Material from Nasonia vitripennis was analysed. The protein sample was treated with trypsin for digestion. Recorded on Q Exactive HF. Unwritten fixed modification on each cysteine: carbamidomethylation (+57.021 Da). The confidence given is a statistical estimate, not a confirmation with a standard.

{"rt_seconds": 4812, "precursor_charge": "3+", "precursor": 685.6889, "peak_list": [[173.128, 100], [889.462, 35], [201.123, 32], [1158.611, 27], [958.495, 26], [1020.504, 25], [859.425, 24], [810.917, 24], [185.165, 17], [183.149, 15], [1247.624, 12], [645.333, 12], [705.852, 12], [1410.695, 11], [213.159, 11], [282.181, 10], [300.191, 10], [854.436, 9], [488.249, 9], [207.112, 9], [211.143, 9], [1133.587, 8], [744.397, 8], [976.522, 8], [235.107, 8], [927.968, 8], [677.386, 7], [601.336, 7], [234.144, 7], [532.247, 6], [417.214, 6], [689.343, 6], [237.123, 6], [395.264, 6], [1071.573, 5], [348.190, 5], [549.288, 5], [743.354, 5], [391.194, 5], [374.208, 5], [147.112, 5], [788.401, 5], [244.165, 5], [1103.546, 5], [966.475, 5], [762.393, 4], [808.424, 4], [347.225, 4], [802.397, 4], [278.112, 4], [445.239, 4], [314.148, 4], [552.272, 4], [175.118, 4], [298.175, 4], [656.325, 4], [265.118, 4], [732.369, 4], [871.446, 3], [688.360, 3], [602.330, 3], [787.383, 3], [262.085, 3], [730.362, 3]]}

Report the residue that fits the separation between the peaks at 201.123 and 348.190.
With a residue mass of 147.068, phenylalanine (F) matches the gap of 147.067.

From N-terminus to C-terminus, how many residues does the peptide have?
Residues: 18.

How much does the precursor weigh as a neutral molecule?
The m/z less the proton mass (1.00728), all multiplied by 3, is 2054.045 Da.

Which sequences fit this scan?
SIFSPIYNIMPDKSDLSK (prob. 99%)

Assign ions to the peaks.
147.112,y1
234.144,y2
347.225,y3
549.288,y5
677.386,y6
889.462,y8
445.239,y8 2+
1020.504,y9
1133.587,y10
1247.624,y11
1410.695,y12
705.852,y12 2+
762.393,y13 2+
810.917,y14 2+
854.436,y15 2+
927.968,y16 2+
201.123,b2
348.190,b3
808.424,b7
871.446,y8-H2O
802.397,y14-NH3 2+
417.214,b4-H2O
788.401,b14-H2O 2+
173.128,a2
183.149,int. PI-CO
207.112,int. FS-CO
211.143,int. PI
235.107,int. FS
278.112,int. YN
298.175,int. SPI
374.208,int. PIY
391.194,int. IYN
488.249,int. PIYN
601.336,int. PIYNI
656.325,int. PDKSDL
Apparently also in the isolation window: LVSIVDVIDQNR, charge 2, m/z 685.89; its peaks: y1 175.118, b2 213.159, b3 300.191, y4 532.247, y5 645.333, y6 744.397, y7 859.425, y8 958.495, y9 1071.573, y10 1158.611